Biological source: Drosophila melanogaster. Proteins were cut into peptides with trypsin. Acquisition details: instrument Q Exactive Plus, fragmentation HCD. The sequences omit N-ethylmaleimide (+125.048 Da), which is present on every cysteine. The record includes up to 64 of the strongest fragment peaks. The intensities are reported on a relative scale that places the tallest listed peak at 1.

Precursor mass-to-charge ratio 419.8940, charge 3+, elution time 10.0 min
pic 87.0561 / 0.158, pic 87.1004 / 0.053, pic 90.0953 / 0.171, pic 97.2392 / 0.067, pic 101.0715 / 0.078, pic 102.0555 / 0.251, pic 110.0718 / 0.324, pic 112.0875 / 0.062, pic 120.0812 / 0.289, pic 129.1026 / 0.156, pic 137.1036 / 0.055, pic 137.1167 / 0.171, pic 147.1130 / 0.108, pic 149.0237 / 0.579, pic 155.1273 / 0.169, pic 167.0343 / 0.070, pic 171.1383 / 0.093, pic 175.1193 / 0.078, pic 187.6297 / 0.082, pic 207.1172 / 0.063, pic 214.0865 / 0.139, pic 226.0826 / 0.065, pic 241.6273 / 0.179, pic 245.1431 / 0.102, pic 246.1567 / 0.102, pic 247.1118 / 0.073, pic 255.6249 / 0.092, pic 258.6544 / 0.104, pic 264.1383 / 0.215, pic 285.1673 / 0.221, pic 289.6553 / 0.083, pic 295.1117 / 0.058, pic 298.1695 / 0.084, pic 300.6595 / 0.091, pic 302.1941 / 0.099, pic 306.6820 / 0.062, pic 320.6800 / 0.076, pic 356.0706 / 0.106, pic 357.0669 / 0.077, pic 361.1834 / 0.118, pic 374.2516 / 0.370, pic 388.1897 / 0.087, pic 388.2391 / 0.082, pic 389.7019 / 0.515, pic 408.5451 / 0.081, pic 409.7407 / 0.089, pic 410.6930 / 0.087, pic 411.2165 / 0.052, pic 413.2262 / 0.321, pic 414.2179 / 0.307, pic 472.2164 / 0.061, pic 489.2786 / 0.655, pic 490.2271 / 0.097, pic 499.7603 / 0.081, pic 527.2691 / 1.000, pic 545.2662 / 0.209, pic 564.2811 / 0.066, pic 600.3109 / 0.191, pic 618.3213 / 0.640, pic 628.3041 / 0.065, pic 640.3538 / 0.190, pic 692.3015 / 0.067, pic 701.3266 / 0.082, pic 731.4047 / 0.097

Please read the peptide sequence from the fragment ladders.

The neutral mass of the precursor (m/z 419.8940, 3+) is 1256.660 Da.

y fragments, read from the C-terminus, starting with one water and one proton (19.018):
y1 147.1130: +128.0952 = K
y3 374.2516: +227.1386 = a gap, perhaps A + R, or L/I + N, or Q + V
y4 489.2786: +115.0270 = D
y5 618.3213: +129.0427 = E
y6 731.4047: +113.0834 = L/I
Remaining mass between the last y ion and MH+: 526.26 = a gap of unknown composition

Start at 1.007 (a proton) and follow the b series from the N-terminus:
b2 285.1673: +284.1600 = a gap, perhaps Q + R
b3 413.2262: +128.0589 = Q
b4 527.2691: +114.0429 = N
b5 640.3538: +113.0847 = L/I

The steps fix {284.1600}QNLED{227.1386}K, where a mass stands for residues that they leave open. Read L as L or I.

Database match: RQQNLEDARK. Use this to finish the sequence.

RQ accounts for the 284.1600 gap (calc. 284.160).
AR accounts for the 227.1386 gap (calc. 227.138).
Calculated mass 1256.659 Da; observed 1256.660 Da.

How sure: 0.99
Ions assigned: y1 (147.1130) | y3 (374.2516) | y3²⁺ (187.6297) | y4 (489.2786) | y4²⁺ (245.1431) | y5 (618.3213) | y6 (731.4047) | b2 (285.1673) | b3 (413.2262) | b3²⁺ (207.1172) | b4 (527.2691) | b4²⁺ (264.1383) | b5 (640.3538) | b5²⁺ (320.6800) | y1-H2O (129.1026) | y5-H2O (600.3109) | y5-H2O²⁺ (300.6595) | b4-NH3²⁺ (255.6249) | parent-NH3³⁺ (414.2179) | int. EDAR (472.2164) | N immonium (87.0561) | Q immonium (101.0715) | E immonium (102.0555) | R-NH3 immonium (112.0875)